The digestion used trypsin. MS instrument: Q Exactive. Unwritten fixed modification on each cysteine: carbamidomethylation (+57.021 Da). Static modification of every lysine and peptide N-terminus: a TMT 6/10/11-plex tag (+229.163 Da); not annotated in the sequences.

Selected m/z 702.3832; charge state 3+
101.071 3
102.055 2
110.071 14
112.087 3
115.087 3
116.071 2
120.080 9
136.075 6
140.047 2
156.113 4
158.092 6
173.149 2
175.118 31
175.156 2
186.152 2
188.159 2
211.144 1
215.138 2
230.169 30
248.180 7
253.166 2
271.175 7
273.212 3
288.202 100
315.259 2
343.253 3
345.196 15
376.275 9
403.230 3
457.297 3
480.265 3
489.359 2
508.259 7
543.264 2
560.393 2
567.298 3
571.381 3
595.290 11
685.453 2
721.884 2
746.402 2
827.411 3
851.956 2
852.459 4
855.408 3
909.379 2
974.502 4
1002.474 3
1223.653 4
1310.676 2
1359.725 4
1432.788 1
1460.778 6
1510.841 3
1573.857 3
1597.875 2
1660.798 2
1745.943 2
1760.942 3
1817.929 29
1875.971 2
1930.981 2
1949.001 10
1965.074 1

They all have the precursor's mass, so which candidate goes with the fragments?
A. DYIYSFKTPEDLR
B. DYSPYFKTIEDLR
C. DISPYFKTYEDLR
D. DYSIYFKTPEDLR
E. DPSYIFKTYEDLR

B fits best.

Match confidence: high
Peak labels:
y1	175.118
y2	288.202
y3	403.230
y6	746.402
y10	1510.841
y11	1597.875
y12	1760.942
b1	345.196
b2	508.259
b3	595.290
b5	855.408
b6	1002.474
b7	1359.725
b8	1460.778
b9	1573.857
b10++	851.956
b11	1817.929
y1-NH3	158.092
y2-NH3	271.175
b8-H2O++	721.884
a2	480.265
a3	567.298
a5	827.411
a8	1432.788
internal TI	215.138
E immonium	102.055
R-NH3 immonium	112.087
F immonium	120.080
Y immonium	136.075
intact tag	230.169